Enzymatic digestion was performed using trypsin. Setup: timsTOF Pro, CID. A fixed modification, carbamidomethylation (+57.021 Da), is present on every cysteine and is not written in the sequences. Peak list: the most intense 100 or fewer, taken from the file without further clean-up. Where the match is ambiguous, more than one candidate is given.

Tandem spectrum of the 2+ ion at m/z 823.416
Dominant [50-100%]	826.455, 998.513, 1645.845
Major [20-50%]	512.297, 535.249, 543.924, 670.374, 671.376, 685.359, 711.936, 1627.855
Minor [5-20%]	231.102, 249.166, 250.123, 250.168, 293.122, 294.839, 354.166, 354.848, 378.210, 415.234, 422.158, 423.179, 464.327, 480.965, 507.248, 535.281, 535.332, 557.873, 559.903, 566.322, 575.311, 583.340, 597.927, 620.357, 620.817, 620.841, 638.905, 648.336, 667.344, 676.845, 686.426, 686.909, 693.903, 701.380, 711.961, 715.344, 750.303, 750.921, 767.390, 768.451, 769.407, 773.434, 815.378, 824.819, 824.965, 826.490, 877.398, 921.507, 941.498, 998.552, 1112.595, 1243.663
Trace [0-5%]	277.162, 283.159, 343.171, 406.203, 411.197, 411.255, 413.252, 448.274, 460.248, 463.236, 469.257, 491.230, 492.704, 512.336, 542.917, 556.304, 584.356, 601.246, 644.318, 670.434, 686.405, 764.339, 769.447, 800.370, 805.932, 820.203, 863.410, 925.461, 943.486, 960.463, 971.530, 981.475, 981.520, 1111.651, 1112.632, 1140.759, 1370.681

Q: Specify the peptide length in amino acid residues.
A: It has 15 residues.

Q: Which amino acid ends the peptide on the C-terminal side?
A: The residue is arginine (R).

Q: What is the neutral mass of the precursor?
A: Applying (m/z − 1.00728) × 2 yields 1644.817 Da.

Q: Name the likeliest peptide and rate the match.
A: LYEEIGDGVSATVHR (99%)

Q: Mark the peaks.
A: parent (1645.85), y10 (998.51), y8 (826.46), b4 (535.25), y6 (670.37), y13(2+) (685.36), y6 isotope (671.38), y4 (512.30), a4 (507.25), y13-NH3(2+) (676.85), a2 (249.17), y5 (583.34), b5 (648.34), y12(2+) (620.82), a3 (378.21), y9 (941.50), y5-NH3 (566.32), b8 (877.40), y3 (411.26), y10-NH3 (981.48), b2 (277.16), y11(2+) (556.30), b3 (406.20)

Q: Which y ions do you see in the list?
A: y3, y4, y5, y6, y8, y9, y10, y11, y12 and y13.

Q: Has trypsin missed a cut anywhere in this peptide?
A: None were missed.

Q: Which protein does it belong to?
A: Protein kinase domain-containing protein (At5g14720, A0A384KAM9), residues 18 to 32 (other genes whose proteins hold it: 2).

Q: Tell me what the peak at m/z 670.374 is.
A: The peak at m/z 670.374 is assigned to y6, which represents the last 6 residues (SATVHR), charge 1+.